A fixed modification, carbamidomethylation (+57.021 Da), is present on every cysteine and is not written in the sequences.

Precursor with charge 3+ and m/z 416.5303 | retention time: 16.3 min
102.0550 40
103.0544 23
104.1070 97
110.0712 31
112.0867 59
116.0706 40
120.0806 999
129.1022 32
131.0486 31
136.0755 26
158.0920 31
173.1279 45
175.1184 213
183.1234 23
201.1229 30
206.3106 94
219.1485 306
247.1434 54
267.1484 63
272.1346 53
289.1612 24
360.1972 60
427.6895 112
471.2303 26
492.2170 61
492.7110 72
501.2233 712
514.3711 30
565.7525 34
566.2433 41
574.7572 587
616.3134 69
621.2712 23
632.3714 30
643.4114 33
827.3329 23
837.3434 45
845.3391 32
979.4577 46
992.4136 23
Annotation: immonium F 120.0806; y9++ 501.2233; y10++ 574.7572; a2+ 219.1485; y1+ 175.1184; y8++ 427.6895; y9-NH3++ 492.7110; y6+ 616.3134; y9-H2O++ 492.2170; y3+ 360.1972; immonium R-NH3 112.0867; b2+ 247.1434; y2-NH3+ 272.1346; y8-NH3+ 837.3434; y10-NH3++ 566.2433; y10-H2O++ 565.7525; y1-NH3+ 158.0920; y4-NH3+ 471.2303; y2+ 289.1612
Interpretation: VFFSEGAQANR + a sodium ion in place of a proton (+21.982 Da) (site open), probability 90%
Observed mass: 1246.569 Da

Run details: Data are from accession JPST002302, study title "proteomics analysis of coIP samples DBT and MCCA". The sample is from Mus musculus. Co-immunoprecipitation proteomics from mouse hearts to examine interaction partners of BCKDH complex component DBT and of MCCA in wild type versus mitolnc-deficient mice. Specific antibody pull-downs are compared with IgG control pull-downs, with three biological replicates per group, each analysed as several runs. The sample: treatment: anti-MCCA antibody pull-down. enzyme=trypsin. Fragmentation: HCD; instrument: Q Exactive.